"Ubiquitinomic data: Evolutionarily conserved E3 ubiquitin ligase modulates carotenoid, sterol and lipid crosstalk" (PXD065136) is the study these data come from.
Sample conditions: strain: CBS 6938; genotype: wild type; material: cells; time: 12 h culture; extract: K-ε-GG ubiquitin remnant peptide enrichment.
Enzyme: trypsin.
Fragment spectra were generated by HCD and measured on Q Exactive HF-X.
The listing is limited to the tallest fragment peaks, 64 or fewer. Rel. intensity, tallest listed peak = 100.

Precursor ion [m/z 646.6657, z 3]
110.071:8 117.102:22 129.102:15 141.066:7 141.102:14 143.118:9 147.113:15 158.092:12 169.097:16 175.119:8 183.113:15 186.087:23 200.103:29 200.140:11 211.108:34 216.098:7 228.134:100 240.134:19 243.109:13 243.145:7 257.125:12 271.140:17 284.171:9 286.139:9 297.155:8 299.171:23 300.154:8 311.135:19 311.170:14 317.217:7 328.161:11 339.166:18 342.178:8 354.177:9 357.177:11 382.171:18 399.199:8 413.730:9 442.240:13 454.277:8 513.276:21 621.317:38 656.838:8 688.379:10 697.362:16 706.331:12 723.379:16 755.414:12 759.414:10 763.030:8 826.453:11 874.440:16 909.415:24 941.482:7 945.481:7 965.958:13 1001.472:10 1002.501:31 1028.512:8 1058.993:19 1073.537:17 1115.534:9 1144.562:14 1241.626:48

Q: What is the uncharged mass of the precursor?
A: 1936.975 Da, i.e. (m/z − 1.00728) × 3.

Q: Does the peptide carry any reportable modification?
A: No modification to report.

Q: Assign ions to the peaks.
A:
  110.071 immonium H
  129.102 y1-H2O
  141.102 int(AP-CO)
  147.113 y1
  158.092 int(QG-CO)
  169.097 int(AP)
  186.087 int(QG)
  200.103 int(QA)
  200.140 a2
  211.108 b2-NH3
  228.134 b2
  240.134 int(AAP)
  257.125 int(AQG)
  271.140 int(GAAA)
  297.155 int(PAAG)
  299.171 b3
  311.170 int(AAAP)
  317.217 y3
  328.161 int(QAQ)
  454.277 y4
  621.317 y13++
  656.838 y14++
  688.379 y6
  697.362 b8
  759.414 y7
  874.440 y8
  945.481 y9
  1002.501 y10
  1073.537 y11
  1241.626 y13

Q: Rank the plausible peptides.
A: VQAQGAAAPAAGADASFHAVK
Assignment confidence: 99%
Alternative assignments: none in contention

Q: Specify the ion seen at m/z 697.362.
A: The identity of the m/z 697.362 peak is b8: the first 8 residues (VQAQGAAA), charge 1+.

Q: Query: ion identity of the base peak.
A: m/z 228.134 = b2; the first 2 residues (VQ), charge 1+.